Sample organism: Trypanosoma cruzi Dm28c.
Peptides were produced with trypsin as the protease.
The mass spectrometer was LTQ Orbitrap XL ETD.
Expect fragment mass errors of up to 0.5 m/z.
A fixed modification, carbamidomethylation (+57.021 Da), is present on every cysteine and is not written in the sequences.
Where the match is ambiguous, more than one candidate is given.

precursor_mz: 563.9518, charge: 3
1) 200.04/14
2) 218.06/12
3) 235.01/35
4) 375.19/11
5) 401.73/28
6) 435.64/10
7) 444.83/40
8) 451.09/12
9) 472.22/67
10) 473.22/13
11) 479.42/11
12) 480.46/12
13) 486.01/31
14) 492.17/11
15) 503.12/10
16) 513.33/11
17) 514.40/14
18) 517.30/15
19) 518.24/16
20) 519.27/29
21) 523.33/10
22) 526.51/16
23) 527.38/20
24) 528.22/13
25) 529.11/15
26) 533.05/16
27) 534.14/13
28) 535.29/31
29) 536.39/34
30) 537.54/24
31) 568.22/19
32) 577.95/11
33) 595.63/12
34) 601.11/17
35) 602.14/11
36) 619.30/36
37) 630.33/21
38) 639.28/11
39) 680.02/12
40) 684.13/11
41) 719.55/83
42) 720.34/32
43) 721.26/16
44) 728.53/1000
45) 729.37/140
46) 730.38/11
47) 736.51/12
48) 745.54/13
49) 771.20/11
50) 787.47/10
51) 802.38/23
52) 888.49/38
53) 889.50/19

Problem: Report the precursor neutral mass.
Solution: That works out to 1688.834 Da: (m/z − 1.00728) × 3.

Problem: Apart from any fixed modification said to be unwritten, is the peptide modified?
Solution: Yes. Mods: oxidation on M2.

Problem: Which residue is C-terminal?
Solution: It is arginine (R).

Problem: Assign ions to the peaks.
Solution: y4+ 472.22 | y5+ 619.30 | y8+ 888.49 | y8++ 444.83 | y11++ 630.33 | y13++ 728.53 | b2+ 235.01 | b7+ 802.38 | b7++ 401.73 | b10++ 536.39 | y13-H2O++ 719.55 | b10-H2O++ 527.38 | y4+ 13C 473.22 | y8+ 13C 889.50

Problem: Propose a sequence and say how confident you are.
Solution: SM[Oxidation]PVAHYPATFPSIR
Estimated confidence: confident, 99%

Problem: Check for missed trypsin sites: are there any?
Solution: None.

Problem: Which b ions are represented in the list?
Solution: b2, b7 and b10.

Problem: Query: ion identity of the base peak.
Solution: m/z 728.53 is due to y13++, that is, the last 13 residues (PVAHYPATFPSIR), charge 2+.